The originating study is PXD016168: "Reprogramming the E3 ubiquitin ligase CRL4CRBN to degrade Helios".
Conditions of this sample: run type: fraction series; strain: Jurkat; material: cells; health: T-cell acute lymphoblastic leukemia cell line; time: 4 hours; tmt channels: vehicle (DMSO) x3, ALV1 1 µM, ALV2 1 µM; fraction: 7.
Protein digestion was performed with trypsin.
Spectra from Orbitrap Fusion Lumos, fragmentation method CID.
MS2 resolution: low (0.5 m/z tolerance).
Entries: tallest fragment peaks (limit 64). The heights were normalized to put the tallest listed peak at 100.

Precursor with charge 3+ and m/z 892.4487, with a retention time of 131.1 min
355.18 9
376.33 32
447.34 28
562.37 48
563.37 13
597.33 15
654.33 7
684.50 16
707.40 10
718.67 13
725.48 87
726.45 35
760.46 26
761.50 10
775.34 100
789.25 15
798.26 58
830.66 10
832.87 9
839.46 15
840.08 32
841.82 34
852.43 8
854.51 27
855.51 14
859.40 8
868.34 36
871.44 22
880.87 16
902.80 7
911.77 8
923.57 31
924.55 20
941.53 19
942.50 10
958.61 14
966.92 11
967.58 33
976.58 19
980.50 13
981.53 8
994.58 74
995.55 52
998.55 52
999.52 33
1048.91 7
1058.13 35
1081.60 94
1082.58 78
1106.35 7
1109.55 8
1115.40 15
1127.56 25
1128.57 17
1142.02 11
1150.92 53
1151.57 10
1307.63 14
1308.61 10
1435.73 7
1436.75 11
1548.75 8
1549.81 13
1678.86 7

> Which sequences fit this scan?
[TMT6plex]-VGTC[Carbamidomethyl]LYASPEQLEGSEYDAK[TMT6plex]
Confidence: 0.99

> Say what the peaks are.
376.33 is y1, 447.34 is y2, 562.37 is y3, 563.37 is y3 iso1, 654.33 is b10^2, 707.40 is y4-H2O, 718.67 is b11^2, 725.48 is y4, 726.45 is y4 iso1, 760.46 is b5, 761.50 is b5 iso1, 775.34 is b12^2, 798.26 is y12^2, 830.66 is b13-H2O^2, 839.46 is b13^2, 841.82 is y13^2, 854.51 is y5, 855.51 is y5 iso1, 868.34 is b14^2, 911.77 is b15^2, 923.57 is b6, 924.55 is b6 iso1, 941.53 is y6, 942.50 is y6 iso1, 958.61 is y15^2, 966.92 is b16-H2O^2, 980.50 is y7-H2O, 994.58 is b7, 995.55 is b7 iso1, 998.55 is y7, 999.52 is y7 iso1, 1081.60 is b8, 1082.58 is b8 iso1, 1106.35 is b18-H2O^2, 1109.55 is y8-H2O, 1115.40 is b18^2, 1127.56 is y8, 1128.57 is y8 iso1, 1150.92 is b19^2, 1307.63 is b10, 1308.61 is b10 iso1, 1435.73 is b11, 1548.75 is b12